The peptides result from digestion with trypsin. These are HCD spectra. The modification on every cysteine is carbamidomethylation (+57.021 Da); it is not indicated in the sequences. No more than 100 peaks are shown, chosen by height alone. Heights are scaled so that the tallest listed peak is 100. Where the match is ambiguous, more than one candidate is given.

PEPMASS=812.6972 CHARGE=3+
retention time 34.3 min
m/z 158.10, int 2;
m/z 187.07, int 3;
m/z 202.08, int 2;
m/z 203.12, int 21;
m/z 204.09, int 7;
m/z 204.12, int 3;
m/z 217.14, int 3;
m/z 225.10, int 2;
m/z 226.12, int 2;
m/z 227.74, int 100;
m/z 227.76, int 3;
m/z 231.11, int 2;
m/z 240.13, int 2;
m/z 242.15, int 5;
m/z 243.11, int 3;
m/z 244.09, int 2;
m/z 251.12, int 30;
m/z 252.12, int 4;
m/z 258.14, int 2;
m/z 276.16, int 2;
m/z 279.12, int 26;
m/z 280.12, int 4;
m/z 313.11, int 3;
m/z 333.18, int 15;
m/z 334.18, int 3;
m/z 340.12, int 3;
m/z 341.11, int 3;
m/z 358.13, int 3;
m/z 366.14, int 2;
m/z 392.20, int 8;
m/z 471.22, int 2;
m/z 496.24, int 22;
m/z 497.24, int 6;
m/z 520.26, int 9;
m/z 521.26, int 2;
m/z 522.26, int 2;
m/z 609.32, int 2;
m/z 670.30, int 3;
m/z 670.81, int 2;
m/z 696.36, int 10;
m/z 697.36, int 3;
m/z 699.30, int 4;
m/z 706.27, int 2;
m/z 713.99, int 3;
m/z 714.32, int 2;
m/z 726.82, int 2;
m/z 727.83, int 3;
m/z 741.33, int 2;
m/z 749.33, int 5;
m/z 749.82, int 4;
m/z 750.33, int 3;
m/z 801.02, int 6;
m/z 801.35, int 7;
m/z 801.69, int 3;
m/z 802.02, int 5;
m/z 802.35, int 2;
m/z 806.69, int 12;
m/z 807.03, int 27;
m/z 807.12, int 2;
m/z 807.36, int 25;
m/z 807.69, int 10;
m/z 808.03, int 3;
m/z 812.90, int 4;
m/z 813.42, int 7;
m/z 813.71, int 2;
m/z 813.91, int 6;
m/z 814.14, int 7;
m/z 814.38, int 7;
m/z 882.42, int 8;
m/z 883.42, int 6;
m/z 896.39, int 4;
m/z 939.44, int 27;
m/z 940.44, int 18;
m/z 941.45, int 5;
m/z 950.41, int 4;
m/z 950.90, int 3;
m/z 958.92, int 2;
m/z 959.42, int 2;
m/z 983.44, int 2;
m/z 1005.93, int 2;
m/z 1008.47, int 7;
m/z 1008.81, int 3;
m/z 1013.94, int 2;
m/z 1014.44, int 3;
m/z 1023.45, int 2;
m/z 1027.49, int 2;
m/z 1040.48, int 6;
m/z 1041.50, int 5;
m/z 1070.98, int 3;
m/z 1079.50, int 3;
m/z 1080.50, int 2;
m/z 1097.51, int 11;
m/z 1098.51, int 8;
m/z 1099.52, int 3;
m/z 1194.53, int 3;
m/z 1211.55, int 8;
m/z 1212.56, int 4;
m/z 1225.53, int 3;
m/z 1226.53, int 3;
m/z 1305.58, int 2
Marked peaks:
mz,ion
251.12,a2
807.03,precursor-NH3³⁺
939.44,y9
279.12,b2
807.36,precursor-NH3³⁺ iso1
496.24,y4
940.44,y9 iso1
333.18,y3
806.69,precursor-H2O³⁺
1097.51,y11
807.69,precursor-NH3³⁺ iso2
696.36,y6
520.26,b4
392.20,b3
882.42,y8
1211.55,y12
1098.51,y11 iso1
1040.48,y10
883.42,y8 iso1
497.24,y4 iso1
749.33,b7
1041.50,y10 iso1
242.15,IQ internal
941.45,y9 iso2
1212.56,y12 iso1
252.12,a2 iso1
280.12,b2 iso1
896.39,b8
950.41,y19-NH3²⁺
750.33,b7 iso1
950.90,y19-NH3²⁺ iso1
808.03,precursor-NH3³⁺ iso3
243.11,NQ internal
187.07,GE internal
358.13,QGGD internal
1099.52,y11 iso2
697.36,y6 iso1
1194.53,y12-NH3
334.18,IYG internal
1014.44,y20-H2O²⁺ iso1
1225.53,b11
609.32,y5
244.09,GGE internal
276.16,y2
959.42,y19²⁺ iso1
258.14,y2-H2O
1013.94,y20-H2O²⁺
521.26,b4 iso1
202.08,SN internal
958.92,y19²⁺
Potential peptides: {"FMIQGGDFSNQNGTGGESIYGEK": "very strong"}
Modified residues: none | Molecular formula: C104H154N28O38S | Calculated mass: 2435.0700 Da | Precursor mass error: -0.1 ppm | Share of listed intensity explained: 58% | Backbone bonds with an ion: 15 of 22 | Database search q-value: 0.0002 | Measured neutral mass: 2435.070 Da